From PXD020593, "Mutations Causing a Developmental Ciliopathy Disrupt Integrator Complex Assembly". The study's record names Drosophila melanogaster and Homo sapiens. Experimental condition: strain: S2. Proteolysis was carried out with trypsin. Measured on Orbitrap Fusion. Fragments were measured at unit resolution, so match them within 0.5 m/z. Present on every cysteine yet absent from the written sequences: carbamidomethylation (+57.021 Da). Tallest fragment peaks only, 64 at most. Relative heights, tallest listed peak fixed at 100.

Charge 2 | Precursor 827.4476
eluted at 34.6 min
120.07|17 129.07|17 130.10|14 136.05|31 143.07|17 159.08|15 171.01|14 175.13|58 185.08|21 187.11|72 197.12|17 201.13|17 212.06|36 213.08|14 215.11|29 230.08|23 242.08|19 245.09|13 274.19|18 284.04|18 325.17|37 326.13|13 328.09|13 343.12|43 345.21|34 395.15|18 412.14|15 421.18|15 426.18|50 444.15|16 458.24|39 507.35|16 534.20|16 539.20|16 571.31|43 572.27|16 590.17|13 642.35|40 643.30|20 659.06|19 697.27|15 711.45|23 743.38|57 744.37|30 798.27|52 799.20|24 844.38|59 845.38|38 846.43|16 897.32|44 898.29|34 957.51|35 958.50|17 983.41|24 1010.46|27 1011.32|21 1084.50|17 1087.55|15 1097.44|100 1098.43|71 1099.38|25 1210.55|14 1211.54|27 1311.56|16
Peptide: TIQTISLVTYLMDR
Chance of being right: 99%
PTMs: none; Species: Drosophila melanogaster
Peak labels:
1097.44 y9
187.11 a2
1098.43 y9 isotope
175.13 y1
798.27 y6
426.18 b4-H2O
897.32 y7
343.12 b3
325.17 b3-H2O
957.51 b9
136.05 imm. Y
215.11 b2
1010.46 y8
799.20 y6 isotope
711.45 y12-H2O(2+)
1011.32 y8 isotope
958.50 b9 isotope
197.12 b2-H2O
1311.56 y11
534.20 y4
444.15 b4
539.20 b5-H2O
421.18 y3
697.27 y5
1210.55 y10